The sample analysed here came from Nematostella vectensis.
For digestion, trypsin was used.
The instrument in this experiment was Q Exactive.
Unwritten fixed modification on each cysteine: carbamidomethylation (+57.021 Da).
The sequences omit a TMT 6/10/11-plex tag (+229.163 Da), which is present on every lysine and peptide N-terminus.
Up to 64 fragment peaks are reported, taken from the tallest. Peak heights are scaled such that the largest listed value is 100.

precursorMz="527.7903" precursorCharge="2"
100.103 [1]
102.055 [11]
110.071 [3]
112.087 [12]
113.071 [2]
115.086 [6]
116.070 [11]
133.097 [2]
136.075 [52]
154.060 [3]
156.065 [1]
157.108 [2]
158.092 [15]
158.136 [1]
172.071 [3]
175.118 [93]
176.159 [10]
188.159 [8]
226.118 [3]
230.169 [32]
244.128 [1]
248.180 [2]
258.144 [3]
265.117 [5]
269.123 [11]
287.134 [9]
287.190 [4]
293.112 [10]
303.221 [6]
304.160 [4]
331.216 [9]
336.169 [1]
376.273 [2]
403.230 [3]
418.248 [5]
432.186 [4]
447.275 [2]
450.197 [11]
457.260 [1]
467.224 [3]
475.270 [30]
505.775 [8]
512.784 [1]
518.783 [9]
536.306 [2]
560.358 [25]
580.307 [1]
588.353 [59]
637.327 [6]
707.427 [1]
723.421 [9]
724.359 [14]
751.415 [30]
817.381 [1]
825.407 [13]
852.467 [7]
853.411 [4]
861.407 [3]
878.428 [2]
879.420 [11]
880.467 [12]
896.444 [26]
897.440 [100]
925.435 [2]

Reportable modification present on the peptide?
No, none.

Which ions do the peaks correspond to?
* 175.118 = y_1
* 304.160 = y_2
* 467.224 = y_3
* 580.307 = y_4
* 637.327 = y_5
* 724.359 = y_6
* 331.216 = b_1
* 418.248 = b_2
* 475.270 = b_3
* 588.353 = b_4
* 751.415 = b_5
* 157.108 = y_1-H2O
* 158.092 = y_1-NH3
* 287.134 = y_2-NH3
* 450.197 = y_3-NH3
* 457.260 = b_3-H2O
* 303.221 = a_1
* 447.275 = a_3
* 560.358 = a_4
* 723.421 = a_5
* 518.783 = p-H2O(2+)
* 258.144 = int. SGI
* 265.117 = int. YE-CO
* 293.112 = int. YE
* 102.055 = E immonium
* 112.087 = R-NH3 immonium
* 136.075 = Y immonium
* 230.169 = intact tag

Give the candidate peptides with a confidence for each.
* TSGIYER: 0.99

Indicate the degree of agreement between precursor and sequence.
Expected m/z 527.7902; deviation +0.3 ppm.